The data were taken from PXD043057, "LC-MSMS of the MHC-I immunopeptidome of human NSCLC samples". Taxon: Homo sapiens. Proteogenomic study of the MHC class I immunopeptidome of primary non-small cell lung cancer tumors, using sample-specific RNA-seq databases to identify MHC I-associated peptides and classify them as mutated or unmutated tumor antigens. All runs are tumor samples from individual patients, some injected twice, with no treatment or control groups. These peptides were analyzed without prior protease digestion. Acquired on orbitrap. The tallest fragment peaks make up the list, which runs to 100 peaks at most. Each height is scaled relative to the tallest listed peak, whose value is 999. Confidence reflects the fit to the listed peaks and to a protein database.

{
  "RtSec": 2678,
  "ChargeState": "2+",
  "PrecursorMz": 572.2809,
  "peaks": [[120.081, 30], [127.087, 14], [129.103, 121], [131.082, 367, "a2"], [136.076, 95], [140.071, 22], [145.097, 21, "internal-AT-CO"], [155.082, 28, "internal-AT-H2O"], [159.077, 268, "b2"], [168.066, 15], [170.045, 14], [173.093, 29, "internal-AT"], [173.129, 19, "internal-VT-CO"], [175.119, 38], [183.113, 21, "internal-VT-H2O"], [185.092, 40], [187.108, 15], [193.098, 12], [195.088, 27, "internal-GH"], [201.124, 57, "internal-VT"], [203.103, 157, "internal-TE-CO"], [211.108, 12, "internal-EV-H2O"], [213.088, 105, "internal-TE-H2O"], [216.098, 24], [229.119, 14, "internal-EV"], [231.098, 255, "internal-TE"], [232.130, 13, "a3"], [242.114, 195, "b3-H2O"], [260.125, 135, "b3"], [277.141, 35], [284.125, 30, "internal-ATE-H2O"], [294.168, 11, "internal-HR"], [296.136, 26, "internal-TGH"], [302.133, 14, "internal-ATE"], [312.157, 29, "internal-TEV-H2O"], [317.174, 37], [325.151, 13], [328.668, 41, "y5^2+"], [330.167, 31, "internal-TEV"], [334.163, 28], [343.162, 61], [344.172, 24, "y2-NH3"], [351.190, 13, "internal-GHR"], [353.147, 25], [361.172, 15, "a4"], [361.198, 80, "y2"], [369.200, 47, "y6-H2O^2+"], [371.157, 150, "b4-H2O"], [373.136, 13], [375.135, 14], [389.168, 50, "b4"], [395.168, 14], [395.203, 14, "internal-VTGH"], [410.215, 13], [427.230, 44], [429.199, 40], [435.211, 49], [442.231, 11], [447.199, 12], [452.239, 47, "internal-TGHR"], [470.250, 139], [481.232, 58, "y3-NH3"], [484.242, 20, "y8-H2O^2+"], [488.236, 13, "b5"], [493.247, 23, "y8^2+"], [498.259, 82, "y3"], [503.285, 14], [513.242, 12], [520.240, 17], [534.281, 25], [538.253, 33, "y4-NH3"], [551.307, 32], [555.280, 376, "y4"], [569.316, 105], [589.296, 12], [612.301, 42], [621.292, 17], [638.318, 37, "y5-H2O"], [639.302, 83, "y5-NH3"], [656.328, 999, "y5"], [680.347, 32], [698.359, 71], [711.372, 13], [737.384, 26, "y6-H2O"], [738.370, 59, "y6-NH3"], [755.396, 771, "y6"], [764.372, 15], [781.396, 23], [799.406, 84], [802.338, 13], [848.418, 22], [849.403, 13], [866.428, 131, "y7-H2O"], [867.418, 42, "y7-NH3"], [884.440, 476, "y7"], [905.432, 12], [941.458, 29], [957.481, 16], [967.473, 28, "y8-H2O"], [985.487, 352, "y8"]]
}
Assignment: SATEVTGHRW
Match probability: 0.99
PTMs: none; Molecular formula: C49H74N16O16; Theoretical neutral mass: 1142.5469 Da; Error: +0.3 ppm; Neutral mass: 1142.547 Da; Stretches of unproven order: S1-A2, R9-W10